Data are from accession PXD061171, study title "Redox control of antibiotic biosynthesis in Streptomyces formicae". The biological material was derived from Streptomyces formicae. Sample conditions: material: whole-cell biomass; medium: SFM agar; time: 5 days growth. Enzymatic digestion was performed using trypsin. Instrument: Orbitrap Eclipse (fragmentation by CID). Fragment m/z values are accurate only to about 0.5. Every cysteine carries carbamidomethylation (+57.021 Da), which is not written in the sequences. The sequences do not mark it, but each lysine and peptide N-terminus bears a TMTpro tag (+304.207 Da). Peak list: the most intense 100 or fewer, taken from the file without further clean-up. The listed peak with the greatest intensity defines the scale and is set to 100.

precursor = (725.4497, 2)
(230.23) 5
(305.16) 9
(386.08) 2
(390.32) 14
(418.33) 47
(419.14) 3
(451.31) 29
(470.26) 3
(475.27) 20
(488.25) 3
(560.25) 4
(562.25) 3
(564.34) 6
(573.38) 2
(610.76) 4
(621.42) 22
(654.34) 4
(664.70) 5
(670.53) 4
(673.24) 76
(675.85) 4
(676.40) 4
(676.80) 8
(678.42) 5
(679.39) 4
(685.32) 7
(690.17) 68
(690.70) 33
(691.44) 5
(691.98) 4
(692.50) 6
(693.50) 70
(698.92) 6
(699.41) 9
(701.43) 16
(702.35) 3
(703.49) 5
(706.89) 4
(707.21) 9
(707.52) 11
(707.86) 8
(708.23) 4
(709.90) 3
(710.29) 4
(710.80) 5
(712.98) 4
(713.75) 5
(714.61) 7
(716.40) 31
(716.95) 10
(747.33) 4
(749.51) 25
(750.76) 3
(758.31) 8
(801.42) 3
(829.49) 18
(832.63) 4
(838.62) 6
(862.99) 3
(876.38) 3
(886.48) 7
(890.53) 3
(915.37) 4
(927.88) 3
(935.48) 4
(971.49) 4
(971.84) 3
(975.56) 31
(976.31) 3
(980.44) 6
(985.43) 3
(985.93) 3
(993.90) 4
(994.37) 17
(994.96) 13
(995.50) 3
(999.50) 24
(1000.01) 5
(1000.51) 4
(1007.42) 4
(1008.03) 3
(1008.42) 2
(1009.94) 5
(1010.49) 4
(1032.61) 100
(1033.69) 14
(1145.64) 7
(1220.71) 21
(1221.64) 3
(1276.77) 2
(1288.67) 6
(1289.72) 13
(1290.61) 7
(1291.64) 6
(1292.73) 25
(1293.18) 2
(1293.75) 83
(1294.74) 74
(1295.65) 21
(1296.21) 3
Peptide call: IGPEGAGLK, 99%
Modifications: only the fixed ones
Theoretical neutral mass: 1448.8848 Da
Error: +0.0 ppm
Matched intensity: 33%
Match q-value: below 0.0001
Order not shown by the fragments: P3-E4
Interpreted peaks: 390.32 (a1) | 418.33 (b1) | 419.14 (b1 13C) | 451.31 (y1) | 475.27 (b2) | 564.34 (y2) | 621.42 (y3) | 692.50 (y4) | 701.43 (b4) | 702.35 (b4 13C) | 716.40 (p-H2O^2) | 749.51 (y5) | 829.49 (b6) | 886.48 (b7) | 975.56 (y7) | 999.50 (b8) | 1032.61 (y8) | 1033.69 (y8 13C)